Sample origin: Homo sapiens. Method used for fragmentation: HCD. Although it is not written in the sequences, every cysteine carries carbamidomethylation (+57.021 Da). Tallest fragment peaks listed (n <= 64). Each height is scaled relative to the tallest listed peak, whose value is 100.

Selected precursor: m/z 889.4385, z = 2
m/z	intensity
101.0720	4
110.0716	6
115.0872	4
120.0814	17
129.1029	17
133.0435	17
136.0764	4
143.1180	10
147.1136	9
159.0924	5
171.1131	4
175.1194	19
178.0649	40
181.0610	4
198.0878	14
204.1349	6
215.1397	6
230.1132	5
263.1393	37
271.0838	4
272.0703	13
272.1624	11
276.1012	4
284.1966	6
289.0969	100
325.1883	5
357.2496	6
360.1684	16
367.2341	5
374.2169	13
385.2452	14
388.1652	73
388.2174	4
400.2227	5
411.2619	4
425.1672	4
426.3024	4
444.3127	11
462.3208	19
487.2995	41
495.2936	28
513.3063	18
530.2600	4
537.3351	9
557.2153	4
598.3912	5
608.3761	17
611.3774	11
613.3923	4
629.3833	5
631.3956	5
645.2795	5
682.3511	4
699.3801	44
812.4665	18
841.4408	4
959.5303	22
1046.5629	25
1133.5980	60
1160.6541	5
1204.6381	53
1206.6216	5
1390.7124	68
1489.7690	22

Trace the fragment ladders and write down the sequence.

Precursor m/z 889.4385 at 2+ works out to 1776.862 Da neutral mass.

y ions: C-terminus first, starting mass water plus a proton (19.018):
y1 175.1194: +156.1016 = R
y3 374.2169: +199.0975 = perhaps A + Q (order unknown)
y4 487.2995: +113.0826 = L/I
y6 699.3801: +212.0806 = perhaps D + P (order unknown)
y7 812.4665: +113.0864 = L/I
y8 959.5303: +147.0638 = F
y9 1046.5629: +87.0326 = S
y10 1133.5980: +87.0351 = S
y11 1204.6381: +71.0401 = A
y12 1390.7124: +186.0743 = W
y13 1489.7690: +99.0566 = V
Step from the final y ion to the whole peptide (MH+): 288.10 = perhaps C(+57.02) + Q (order unknown)

b series, N-terminal end first, starting from the mass of a proton (1.007):
b2 289.0969: +288.0896 = perhaps C(+57.02) + Q (order unknown)
b3 388.1652: +99.0683 = V
b5 645.2795: +257.1143 = perhaps A + W, or E + Q (order unknown)

From these steps alone: {288.0896}VWASSFL{212.0806}L{199.0975}R. Mass does not tell L from I, so L stands for either.

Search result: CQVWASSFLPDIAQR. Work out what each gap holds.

- C(+57.02)Q: calculated 288.089, observed 288.0896
- PD: calculated 212.080, observed 212.0806
- AQ: calculated 199.096, observed 199.0975
Total: 1776.862 Da calculated, 1776.862 Da from the precursor.

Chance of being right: 99%
Ion assignments: imm. Q 101.0720; imm. F 120.0814; a1 133.0435; imm. W 159.0924; y1 175.1194; b2-H2O 271.0838; b2-NH3 272.0703; b2 289.0969; a3 360.1684; y3 374.2169; b3 388.1652; y4 487.2995; b4-NH3 557.2153; b5 645.2795; y6-NH3 682.3511; y6 699.3801; y7 812.4665; y8 959.5303; y9 1046.5629; y10 1133.5980; y11 1204.6381; y12 1390.7124; y13 1489.7690